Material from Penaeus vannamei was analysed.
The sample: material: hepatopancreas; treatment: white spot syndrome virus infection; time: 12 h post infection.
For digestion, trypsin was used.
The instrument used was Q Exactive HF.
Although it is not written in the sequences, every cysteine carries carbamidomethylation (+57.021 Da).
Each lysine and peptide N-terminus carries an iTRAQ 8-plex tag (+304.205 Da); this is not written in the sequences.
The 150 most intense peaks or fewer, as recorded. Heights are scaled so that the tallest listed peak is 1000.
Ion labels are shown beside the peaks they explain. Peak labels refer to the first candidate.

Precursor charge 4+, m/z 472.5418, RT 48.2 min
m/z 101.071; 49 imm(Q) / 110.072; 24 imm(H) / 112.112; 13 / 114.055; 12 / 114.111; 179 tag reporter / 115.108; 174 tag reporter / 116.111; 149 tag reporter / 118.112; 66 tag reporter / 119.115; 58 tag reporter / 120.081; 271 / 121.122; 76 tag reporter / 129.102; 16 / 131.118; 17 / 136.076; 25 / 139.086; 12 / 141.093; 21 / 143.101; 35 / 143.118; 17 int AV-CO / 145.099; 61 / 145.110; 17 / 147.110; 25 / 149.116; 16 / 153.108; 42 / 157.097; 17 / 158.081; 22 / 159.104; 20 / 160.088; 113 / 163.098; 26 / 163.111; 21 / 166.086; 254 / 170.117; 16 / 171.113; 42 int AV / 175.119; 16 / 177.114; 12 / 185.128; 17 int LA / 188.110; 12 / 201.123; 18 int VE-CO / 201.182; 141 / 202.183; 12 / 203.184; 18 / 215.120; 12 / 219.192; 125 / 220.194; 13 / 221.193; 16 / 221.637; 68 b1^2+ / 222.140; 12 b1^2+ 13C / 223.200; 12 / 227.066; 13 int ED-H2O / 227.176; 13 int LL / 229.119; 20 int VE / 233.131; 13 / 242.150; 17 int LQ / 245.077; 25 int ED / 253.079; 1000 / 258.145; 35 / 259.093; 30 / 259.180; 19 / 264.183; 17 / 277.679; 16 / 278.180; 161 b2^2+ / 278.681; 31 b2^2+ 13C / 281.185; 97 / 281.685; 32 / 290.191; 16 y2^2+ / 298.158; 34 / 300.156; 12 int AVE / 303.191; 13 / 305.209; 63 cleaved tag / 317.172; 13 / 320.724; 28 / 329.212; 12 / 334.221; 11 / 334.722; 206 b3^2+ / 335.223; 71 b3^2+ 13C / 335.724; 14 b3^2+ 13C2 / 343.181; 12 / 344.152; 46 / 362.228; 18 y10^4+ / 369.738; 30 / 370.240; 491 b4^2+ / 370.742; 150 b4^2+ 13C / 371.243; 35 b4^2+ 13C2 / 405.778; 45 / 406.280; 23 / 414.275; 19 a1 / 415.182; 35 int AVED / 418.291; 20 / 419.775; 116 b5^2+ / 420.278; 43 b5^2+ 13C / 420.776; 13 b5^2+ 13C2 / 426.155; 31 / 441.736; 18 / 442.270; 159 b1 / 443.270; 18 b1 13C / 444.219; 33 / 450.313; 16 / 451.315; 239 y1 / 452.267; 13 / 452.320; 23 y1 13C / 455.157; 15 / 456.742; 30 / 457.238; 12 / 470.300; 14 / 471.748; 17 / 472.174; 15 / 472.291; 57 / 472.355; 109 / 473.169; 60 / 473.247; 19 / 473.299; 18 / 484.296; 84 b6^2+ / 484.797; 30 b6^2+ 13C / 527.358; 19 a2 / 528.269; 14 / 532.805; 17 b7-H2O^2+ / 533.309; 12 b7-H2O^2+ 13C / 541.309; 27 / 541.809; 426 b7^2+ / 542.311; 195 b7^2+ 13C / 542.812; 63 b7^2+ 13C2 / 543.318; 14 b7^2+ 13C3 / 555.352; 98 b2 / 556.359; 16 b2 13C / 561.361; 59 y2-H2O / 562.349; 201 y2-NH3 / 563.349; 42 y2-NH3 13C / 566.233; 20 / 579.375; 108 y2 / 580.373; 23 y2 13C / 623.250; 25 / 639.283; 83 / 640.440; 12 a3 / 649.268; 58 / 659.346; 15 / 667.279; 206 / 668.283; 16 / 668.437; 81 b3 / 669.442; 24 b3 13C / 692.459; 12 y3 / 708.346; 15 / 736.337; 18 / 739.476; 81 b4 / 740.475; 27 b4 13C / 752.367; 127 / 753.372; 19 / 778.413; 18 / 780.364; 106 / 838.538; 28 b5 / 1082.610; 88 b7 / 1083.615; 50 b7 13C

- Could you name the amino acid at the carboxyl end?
  It is lysine (K).

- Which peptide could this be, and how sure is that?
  {"HLLAVEDLLQK": "almost certain"}